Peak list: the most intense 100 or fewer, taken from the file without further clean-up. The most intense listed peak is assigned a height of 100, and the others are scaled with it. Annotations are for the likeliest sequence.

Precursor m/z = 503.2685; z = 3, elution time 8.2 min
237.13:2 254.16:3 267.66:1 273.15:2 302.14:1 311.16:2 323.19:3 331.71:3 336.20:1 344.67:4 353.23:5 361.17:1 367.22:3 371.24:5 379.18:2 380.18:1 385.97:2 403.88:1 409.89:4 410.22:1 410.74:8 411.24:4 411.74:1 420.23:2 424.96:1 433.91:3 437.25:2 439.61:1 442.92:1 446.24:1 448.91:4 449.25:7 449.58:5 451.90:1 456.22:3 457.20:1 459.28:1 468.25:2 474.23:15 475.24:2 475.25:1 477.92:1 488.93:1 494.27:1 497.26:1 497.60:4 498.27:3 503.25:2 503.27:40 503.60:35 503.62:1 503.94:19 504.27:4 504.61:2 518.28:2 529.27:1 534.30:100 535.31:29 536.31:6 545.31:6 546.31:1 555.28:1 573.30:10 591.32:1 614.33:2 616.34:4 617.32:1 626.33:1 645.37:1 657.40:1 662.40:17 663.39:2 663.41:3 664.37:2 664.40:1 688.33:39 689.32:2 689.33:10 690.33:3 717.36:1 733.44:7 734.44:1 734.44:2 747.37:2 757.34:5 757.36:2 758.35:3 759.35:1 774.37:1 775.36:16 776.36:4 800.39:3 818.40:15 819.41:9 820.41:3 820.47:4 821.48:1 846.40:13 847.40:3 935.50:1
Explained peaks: 437.25 is y3 +RVY | 534.30 is y4 +P | 267.66 is y4^2 | 662.40 is y5 +K | 331.71 is y5^2 | 733.44 is y6 +A | 367.22 is y6^2 | 820.47 is y7 +S | 410.74 is y7^2 | 935.50 is y8 +D | 468.25 is y8^2 | 474.23 is b4 | 573.30 is b5 +V | 688.33 is b6 +D | 344.67 is b6^2 | 775.36 is b7 +S | 846.40 is b8 +A | 614.33 is b11^2 +KPR | 420.23 is y3-NH3 | 645.37 is y5-NH3 | 323.19 is y5-NH3^2 | 456.22 is b4-H2O | 457.20 is b4-NH3 | 555.28 is b5-H2O | 757.34 is b7-H2O | 379.18 is b7-H2O^2 | 446.24 is a4 | 545.31 is a5 | 747.37 is a7 | 818.40 is a8 | 497.26 is parent-H2O^3 | 497.60 is parent-NH3^3 | 503.27 is parent^3 | 254.16 is int PR | 353.23 is int PRV | 411.24 is y7^2 iso1 | 411.74 is y7^2 iso2 | 475.24 is b4 iso1 | 503.60 is parent^3 iso1 | 503.94 is parent^3 iso2 | 504.27 is parent^3 iso3 | 535.31 is y4 iso1 | 536.31 is y4 iso2 | 546.31 is a5 iso1 | 689.33 is b6 iso1 | 690.33 is b6 iso2 | 734.44 is y6 iso1 | 734.44 is y6 iso1 | 758.35 is b7-H2O iso1 | 759.35 is b7-H2O iso2 | 819.41 is a8 iso1 | 820.41 is a8 iso2 | 821.48 is y7 iso1 | 847.40 is b8 iso1
Top hit: TRESVDSAKPRVY
Assignment confidence: firm, 99%
Next best: nothing close
Molecular formula: C64H106N20O22
Calculated mass: 1506.7791 Da
Mass error: +3.1 ppm
Intensity explained: 84%
Backbone bonds with an ion: 8 of 12
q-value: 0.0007
Organism: Mus musculus

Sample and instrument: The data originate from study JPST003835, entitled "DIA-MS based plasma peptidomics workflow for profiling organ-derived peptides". The sample comes from Mus musculus. Experimental condition: material: plasma; extract: endogenous peptide extract. The spectra come from peptides that were not subjected to protease digestion. Instrument: timsTOF HT.